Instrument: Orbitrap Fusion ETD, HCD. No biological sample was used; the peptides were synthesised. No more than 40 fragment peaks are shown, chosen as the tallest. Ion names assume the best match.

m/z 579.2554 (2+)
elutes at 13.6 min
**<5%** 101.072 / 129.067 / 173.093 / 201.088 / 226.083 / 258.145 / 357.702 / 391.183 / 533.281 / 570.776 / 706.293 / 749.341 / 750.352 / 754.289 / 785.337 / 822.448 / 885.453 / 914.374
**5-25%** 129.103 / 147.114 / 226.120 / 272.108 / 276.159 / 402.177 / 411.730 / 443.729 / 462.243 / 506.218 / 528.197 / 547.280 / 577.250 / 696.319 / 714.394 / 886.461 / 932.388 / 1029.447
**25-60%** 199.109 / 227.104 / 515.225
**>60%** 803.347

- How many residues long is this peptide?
  Residue count: 11.

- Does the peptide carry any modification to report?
  No.

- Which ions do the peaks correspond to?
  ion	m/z
y1	147.11
y2	276.16
y3	391.18
y5	577.25
y6	706.29
y7	803.35
y7^2	402.18
y8	932.39
y9	1029.45
y9^2	515.23
b2	129.07
b3	226.12
y1-H2O	129.10
y2-H2O	258.15
y7-H2O	785.34
y8-H2O	914.37
y9-H2O^2	506.22
a2	101.07
int(PE-CO)	199.11
int(PE)	227.10
int(PEGED)	528.20

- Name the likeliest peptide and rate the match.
  GAPEPEGEDEK, probability 99%

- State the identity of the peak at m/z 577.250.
  The m/z 577.250 peak is y5, meaning the last 5 residues (GEDEK), charge 1+.